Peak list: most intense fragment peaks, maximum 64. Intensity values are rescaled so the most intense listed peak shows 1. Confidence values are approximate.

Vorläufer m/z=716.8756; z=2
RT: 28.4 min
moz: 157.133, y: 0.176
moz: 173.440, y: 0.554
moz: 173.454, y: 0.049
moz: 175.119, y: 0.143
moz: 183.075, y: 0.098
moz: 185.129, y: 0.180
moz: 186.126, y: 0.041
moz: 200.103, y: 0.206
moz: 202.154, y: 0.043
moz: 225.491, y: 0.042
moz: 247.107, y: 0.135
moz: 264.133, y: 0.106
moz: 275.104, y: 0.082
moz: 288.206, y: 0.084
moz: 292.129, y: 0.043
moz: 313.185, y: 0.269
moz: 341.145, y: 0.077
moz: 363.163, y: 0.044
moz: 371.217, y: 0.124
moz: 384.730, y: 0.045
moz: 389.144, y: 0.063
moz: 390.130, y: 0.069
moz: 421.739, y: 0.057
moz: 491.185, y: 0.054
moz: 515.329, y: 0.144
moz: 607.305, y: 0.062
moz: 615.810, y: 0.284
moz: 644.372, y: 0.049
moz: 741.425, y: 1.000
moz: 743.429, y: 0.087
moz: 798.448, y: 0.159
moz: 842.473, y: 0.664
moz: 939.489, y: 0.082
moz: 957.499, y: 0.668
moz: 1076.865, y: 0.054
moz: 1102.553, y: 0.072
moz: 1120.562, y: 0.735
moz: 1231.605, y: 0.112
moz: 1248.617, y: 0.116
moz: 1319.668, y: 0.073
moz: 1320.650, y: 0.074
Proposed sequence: IAQYDTPENILR
Confidence: 0.99
Alternatives: -
Modifications: none | Formula: C63H101N17O21 | Backbone bonds with an ion: 10 of 11 | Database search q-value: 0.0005 | From protein: Quaternary amine transport ATP-binding protein (opuCA, Q18A90) | Protein positions: 215-226 | Precursor neutral mass: 1431.737 Da | Order taken from the database: N9-I10
Assignments:
moz: 157.133, y: 0.176, assignment: a2
moz: 173.440, y: 0.554, assignment: ?
moz: 173.454, y: 0.049, assignment: ?
moz: 175.119, y: 0.143, assignment: y1
moz: 183.075, y: 0.098, assignment: ?
moz: 185.129, y: 0.180, assignment: b2
moz: 186.126, y: 0.041, assignment: ?
moz: 200.103, y: 0.206, assignment: int AQ
moz: 202.154, y: 0.043, assignment: ?
moz: 225.491, y: 0.042, assignment: ?
moz: 247.107, y: 0.135, assignment: ?
moz: 264.133, y: 0.106, assignment: int QY-28
moz: 275.104, y: 0.082, assignment: ?
moz: 288.206, y: 0.084, assignment: y2
moz: 292.129, y: 0.043, assignment: int QY
moz: 313.185, y: 0.269, assignment: b3
moz: 341.145, y: 0.077, assignment: int PEN
moz: 363.163, y: 0.044, assignment: int AQY
moz: 371.217, y: 0.124, assignment: y6^2
moz: 384.730, y: 0.045, assignment: ?
moz: 389.144, y: 0.063, assignment: ?
moz: 390.130, y: 0.069, assignment: ?
moz: 421.739, y: 0.057, assignment: y7^2
moz: 491.185, y: 0.054, assignment: ?
moz: 515.329, y: 0.144, assignment: y4
moz: 607.305, y: 0.062, assignment: ?
moz: 615.810, y: 0.284, assignment: y10-18^2
moz: 644.372, y: 0.049, assignment: y5
moz: 741.425, y: 1.000, assignment: y6
moz: 743.429, y: 0.087, assignment: ?
moz: 798.448, y: 0.159, assignment: ?
moz: 842.473, y: 0.664, assignment: y7
moz: 939.489, y: 0.082, assignment: y8-18
moz: 957.499, y: 0.668, assignment: y8
moz: 1076.865, y: 0.054, assignment: ?
moz: 1102.553, y: 0.072, assignment: y9-18
moz: 1120.562, y: 0.735, assignment: y9
moz: 1231.605, y: 0.112, assignment: y10-17
moz: 1248.617, y: 0.116, assignment: y10
moz: 1319.668, y: 0.073, assignment: y11
moz: 1320.650, y: 0.074, assignment: ?

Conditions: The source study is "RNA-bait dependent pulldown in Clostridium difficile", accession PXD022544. The sample was prepared from Clostridioides difficile 630. Sample details: strain: 630; material: cell lysate; extract: RNA-bait pull-down eluate (streptavidin beads). Proteins were cut into peptides with trypsin. The instrument was Orbitrap Fusion, and the fragmentation method was HCD.